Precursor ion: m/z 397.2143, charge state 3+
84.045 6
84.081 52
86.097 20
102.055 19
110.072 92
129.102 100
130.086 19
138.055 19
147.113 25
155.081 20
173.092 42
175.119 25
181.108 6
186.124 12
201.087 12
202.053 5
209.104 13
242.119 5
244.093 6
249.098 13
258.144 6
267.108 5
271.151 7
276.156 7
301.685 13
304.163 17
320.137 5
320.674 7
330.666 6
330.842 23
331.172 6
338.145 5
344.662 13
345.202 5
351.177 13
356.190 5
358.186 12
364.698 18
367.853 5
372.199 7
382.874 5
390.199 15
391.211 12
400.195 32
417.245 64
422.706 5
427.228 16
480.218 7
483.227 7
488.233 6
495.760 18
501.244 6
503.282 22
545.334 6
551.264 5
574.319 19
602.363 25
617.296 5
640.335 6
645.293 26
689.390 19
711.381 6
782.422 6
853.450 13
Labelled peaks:
* 84.045 = imm. E-H2O
* 84.081 = imm. K-NH3
* 86.097 = imm. L/I
* 102.055 = imm. E
* 175.119 = y_1+
* 242.119 = b_4-H2O++
* 271.151 = b_2+
* 301.685 = y_5++
* 304.163 = y_2+
* 345.202 = y_6++
* 372.199 = a_3+
* 391.211 = precursor-H2O+++
* 400.195 = b_3+
* 417.245 = y_3+
* 483.227 = b_4-H2O+
* 501.244 = b_4+
* 545.334 = y_4+
* 602.363 = y_5+
* 645.293 = b_6+
* 689.390 = y_6+
ID: RNETSGKLER - very high, 99%
Elemental formula: C47H84N18O18
Calculated monoisotopic mass: 1188.6211 Da
Precursor mass error: -0.0 ppm
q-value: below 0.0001
Organism: Nasonia vitripennis
Another precursor seems to contribute: AEHAAAHINEK [z=3] - y_1+ 147.113, b_2+ 201.087, y_2+ 276.156, b_3+ 338.145, y_3+ 390.199, b_5+ 480.218, y_4+ 503.282, y_6+ 711.381, y_7+ 782.422, y_8+ 853.450

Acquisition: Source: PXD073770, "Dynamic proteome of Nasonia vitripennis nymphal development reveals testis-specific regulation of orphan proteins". The origin of the sample is Nasonia vitripennis. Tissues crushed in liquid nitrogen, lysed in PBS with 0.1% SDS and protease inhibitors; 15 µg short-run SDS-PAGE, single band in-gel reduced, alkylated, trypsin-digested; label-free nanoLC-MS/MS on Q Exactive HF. Enzymatic digestion was performed using trypsin. Data were collected on Q Exactive HF.